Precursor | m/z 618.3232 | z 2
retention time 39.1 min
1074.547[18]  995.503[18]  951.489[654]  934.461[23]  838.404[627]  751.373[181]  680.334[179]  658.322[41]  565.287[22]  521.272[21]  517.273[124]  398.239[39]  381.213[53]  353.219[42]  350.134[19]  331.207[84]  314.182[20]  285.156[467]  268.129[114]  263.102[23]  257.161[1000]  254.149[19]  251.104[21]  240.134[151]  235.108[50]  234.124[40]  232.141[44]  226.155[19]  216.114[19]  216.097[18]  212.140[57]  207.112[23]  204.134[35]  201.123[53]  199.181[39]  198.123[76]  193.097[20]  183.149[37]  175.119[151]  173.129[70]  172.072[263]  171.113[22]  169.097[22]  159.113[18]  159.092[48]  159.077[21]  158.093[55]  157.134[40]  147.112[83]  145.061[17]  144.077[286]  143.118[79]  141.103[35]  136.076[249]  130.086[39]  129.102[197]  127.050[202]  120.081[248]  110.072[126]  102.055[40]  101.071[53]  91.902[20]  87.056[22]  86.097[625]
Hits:
1. [Carbamidomethyl]-NLLSAYGEVGR (75%)
2. other (25%)
Observed mass: 1234.632 Da
Fragment assignments:
ion	m/z
imm. L/I	86.097
imm. N	87.056
imm. E	102.055
imm. Y	136.076
a1+	144.077
y1-NH3+	158.093
int SA	159.077
b1+	172.072
int LS-CO	173.129
y1+	175.119
int LS	201.123
int AY-CO	207.112
y2+	232.141
int AY	235.108
a2+	257.161
b2-NH3+	268.129
b2+	285.156
y3-NH3+	314.182
y3+	331.207
int YGE	350.134
b3-NH3+	381.213
b3+	398.239
y5+	517.273
y6+	680.334
y7+	751.373
y8+	838.404
y9-NH3+	934.461
y9+	951.489

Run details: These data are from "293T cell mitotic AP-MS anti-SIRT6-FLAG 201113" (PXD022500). The sample material stems from Homo sapiens. Proteins were subjected to digestion with trypsin. Instrument: Q Exactive HF, HCD.